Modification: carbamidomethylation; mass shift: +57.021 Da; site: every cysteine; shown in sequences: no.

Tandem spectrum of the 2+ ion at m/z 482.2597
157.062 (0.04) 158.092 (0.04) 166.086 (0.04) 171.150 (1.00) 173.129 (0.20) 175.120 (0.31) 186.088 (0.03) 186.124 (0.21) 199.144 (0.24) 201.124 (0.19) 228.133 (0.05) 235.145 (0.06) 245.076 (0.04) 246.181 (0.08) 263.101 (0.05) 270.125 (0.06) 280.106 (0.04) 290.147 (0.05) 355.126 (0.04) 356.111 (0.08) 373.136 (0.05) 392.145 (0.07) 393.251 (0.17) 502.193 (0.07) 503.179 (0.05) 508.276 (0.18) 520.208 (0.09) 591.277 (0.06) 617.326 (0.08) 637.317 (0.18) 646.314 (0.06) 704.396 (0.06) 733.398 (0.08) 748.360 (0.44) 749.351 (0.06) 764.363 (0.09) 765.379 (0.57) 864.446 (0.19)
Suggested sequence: VVQEDFVK
Posterior probability: 99%
PTMs: none
Chemical formula: C44H70N10O14
Explained intensity: 56%
Backbone bonds with an ion: 6 of 7
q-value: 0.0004
Source protein: 26S proteasome regulatory subunit 4 homolog (RPT2, B8BR56)
Residues: 415-422
Observed mass: 962.505 Da
Peaks accounted for: 246.181 = y_2; 393.251 = y_3; 508.276 = y_4; 637.317 = y_5; 765.379 = y_6; 864.446 = y_7; 199.144 = b_2; 171.150 = a_2; 228.133 = internal VQ; 245.076 = internal ED; 263.101 = internal DF; 355.126 = internal QED-H2O; 373.136 = internal QED; 392.145 = internal EDF; 520.208 = internal QEDF

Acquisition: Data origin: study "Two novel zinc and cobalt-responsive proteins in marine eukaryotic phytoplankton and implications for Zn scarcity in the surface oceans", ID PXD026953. The sample: organism: Thalassiosira pseudonana; strain: CCMP1335; material: whole cells; treatment: cobalt added (no zinc); time: log phase; medium: EDTA-buffered trace metal seawater medium. The peptides result from digestion with trypsin. The instrument used was Q Exactive.